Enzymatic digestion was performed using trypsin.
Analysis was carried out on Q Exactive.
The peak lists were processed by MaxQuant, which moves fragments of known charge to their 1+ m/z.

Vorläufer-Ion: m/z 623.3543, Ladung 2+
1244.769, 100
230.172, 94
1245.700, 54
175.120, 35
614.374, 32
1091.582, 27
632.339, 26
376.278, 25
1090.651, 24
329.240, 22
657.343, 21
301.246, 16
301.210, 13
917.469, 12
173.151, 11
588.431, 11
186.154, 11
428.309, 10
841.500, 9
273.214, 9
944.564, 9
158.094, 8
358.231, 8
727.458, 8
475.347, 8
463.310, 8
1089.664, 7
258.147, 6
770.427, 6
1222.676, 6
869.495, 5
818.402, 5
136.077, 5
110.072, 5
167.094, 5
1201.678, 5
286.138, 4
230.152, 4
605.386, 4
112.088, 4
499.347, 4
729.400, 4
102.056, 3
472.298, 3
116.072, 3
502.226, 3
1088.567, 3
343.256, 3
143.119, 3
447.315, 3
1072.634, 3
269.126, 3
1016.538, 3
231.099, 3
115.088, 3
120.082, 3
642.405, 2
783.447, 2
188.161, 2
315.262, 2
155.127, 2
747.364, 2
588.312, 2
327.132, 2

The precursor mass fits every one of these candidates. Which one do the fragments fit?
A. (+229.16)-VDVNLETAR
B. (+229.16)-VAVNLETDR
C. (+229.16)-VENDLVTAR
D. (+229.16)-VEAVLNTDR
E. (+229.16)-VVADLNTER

E fits best.

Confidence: 99%
Peak assignments: 102.056 = imm. E, 112.088 = imm. R-NH3, 158.094 = y1-NH3, 175.120 = y1, 230.172 = tag ion, 301.246 = a1, 329.240 = b1, 428.309 = b2, 499.347 = b3, 502.226 = y4-NH3, 614.374 = b4, 632.339 = y5, 727.458 = b5, 747.364 = y6, 818.402 = y7, 841.500 = b6, 917.469 = y8, 1245.700 = parent